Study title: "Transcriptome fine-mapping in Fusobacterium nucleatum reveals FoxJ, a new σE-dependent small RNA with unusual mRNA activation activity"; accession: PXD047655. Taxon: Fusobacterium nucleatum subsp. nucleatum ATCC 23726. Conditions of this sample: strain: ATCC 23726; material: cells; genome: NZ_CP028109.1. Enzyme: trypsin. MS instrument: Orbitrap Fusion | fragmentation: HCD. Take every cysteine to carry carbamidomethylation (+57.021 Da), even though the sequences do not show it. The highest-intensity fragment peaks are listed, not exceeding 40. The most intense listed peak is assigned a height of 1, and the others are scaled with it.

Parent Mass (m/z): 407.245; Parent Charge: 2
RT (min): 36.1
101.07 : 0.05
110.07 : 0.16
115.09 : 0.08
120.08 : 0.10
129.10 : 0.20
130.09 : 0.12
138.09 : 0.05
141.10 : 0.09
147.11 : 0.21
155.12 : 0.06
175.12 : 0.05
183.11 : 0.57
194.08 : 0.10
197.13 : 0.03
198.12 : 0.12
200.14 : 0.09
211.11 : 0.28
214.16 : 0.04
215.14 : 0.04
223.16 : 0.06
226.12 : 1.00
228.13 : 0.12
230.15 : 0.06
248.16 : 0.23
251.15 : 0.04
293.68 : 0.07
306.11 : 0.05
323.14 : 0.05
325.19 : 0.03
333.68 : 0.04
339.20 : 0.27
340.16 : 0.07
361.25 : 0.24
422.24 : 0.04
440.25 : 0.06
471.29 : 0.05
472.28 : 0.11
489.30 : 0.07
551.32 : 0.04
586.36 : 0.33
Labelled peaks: 147.11 is y1 +K, 248.16 is y2 +T, 361.25 is y3 +I, 489.30 is y4 +Q, 586.36 is y5 +P, 293.68 is y5(2+), 228.13 is b2 +LN, 325.19 is b3 +P, 129.10 is y1-H2O, 130.09 is y1-NH3, 230.15 is y2-H2O, 471.29 is y4-H2O, 472.28 is y4-NH3, 211.11 is b2-NH3, 200.14 is a2, 339.20 is internal-PQI, 340.16 is internal-NPQ, 440.25 is internal-PQIT, 101.07 is imm Q
Peptide candidates: {"LNPQITK": "99%"}
Bond coverage: 5 of 6; Taxon: Fusobacterium nucleatum